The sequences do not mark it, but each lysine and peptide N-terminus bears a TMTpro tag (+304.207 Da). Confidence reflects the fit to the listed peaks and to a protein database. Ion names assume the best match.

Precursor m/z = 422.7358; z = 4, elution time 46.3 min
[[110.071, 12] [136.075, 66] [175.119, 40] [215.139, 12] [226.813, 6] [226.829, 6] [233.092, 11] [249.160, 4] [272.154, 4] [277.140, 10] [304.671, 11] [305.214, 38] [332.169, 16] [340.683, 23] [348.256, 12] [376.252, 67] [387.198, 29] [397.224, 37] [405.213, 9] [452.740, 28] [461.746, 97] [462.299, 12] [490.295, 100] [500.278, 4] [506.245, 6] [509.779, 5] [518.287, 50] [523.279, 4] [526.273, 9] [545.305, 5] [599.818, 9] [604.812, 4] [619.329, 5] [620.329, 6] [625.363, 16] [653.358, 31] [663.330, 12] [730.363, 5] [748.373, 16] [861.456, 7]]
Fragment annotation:
110.07	imm(H)
136.08	imm(Y)
175.12	y(1)
272.15	y(4)++
305.21	whole tag
332.17	y(5)-NH3++
340.68	y(5)++
348.26	a(1)
376.25	b(1)
387.20	y(3)
397.22	y(6)++
452.74	y(7)-H2O++
461.75	y(7)++
462.30	a(2)
490.30	b(2)
506.25	int(HRPD)
509.78	y(8)-NH3++
518.29	y(8)++
526.27	y(4)-NH3
599.82	y(9)++
625.36	a(3)
653.36	b(3)
663.33	y(5)-NH3
Likeliest peptide: ANYLEIHRPDR (secure)
Elemental formula: C68[13C]7H119N21[15N]2O21; Bonds covered: 9 of 10; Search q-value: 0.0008; Species: Bdellovibrio bacteriovorus; Observed mass: 1686.914 Da; Order taken from the database: P9-D10

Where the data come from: The sample is from Bdellovibrio bacteriovorus HD100. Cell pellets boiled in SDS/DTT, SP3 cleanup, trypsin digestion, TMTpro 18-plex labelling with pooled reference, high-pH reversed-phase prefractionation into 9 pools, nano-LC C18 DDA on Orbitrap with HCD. Sample details: strain: HD100 and K-12 MG1655; material: cell pellet; genotype: wild type; medium: Ca/HEPES buffer. Digestion was done with trypsin. The mass spectrometer was Orbitrap Fusion Lumos.